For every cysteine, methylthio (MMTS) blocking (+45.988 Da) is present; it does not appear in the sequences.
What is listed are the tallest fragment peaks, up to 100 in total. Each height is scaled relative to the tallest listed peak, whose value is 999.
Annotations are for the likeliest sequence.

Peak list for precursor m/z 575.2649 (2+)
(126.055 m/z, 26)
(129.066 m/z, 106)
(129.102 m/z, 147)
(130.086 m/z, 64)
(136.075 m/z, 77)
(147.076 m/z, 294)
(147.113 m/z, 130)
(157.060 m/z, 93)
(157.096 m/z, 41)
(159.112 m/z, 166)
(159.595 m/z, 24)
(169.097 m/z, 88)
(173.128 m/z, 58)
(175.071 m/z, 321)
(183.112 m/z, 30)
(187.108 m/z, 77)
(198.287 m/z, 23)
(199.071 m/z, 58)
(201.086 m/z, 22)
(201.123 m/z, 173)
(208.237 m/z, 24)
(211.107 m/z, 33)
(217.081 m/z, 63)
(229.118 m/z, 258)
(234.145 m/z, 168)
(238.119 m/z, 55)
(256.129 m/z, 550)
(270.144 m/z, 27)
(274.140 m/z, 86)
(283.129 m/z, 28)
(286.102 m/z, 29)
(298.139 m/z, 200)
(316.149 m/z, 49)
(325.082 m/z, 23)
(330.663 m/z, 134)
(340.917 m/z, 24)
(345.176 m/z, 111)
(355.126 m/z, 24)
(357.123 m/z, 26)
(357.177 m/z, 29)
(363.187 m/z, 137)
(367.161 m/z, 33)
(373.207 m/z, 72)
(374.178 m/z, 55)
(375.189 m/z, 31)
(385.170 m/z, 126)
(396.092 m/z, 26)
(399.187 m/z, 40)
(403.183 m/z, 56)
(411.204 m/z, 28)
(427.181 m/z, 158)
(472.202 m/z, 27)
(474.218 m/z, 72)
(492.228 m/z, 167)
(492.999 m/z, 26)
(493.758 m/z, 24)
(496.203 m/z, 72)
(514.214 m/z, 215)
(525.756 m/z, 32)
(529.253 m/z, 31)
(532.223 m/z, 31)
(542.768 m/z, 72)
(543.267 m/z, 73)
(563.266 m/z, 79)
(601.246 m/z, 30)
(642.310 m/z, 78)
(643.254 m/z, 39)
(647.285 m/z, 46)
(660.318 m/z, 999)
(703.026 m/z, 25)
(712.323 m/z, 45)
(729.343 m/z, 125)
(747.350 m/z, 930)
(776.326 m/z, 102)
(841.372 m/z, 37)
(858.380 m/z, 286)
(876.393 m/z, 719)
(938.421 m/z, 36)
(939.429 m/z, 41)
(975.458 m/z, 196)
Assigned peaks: y(1) (147.113), y(2) (234.145), y(3) (363.187), y(4) (492.228), y(5) (563.266), y(6) (660.318), y(6)^2 (330.663), y(7) (747.350), y(7)^2 (374.178), y(8) (876.393), y(9) (975.458), b(2) (175.071), b(3) (274.140), b(4) (403.183), y(1)-H2O (129.102), y(1)-NH3 (130.086), y(3)-H2O (345.176), y(4)-H2O (474.218), y(6)-H2O (642.310), y(7)-H2O (729.343), y(8)-H2O (858.380), b(2)-H2O (157.060), b(3)-H2O (256.129), b(4)-H2O (385.170), b(5)-H2O (472.202), a(2) (147.076), a(4) (375.189), int(SV-CO) (159.112), int(PA) (169.097), int(SV) (187.108), int(ES-H2O) (199.071), int(AE) (201.086), int(VE-CO) (201.123), int(VE-H2O) (211.107), int(ES) (217.081), int(VE) (229.118), int(PAE) (298.139), int(SVE) (316.149), int(PAEE) (427.181), int(PAEES) (514.214)
Rank 1: SSVESPAEESK (secure, 99%)
PTMs: none
Chemical formula: C46H76N12O22
Matched intensity: 83%
Backbone bonds with an ion: 9 of 10
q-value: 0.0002
From protein: Uncharacterized protein (MARPO_0081s0068, A0A2R6WKH0)
Location: 2749-2759
Species: Marchantia polymorpha
Observed mass: 1148.515 Da

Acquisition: Sample origin: Marchantia polymorpha. The protein sample was treated with trypsin for digestion. Instrument: Orbitrap Exploris 480; fragmentation: HCD.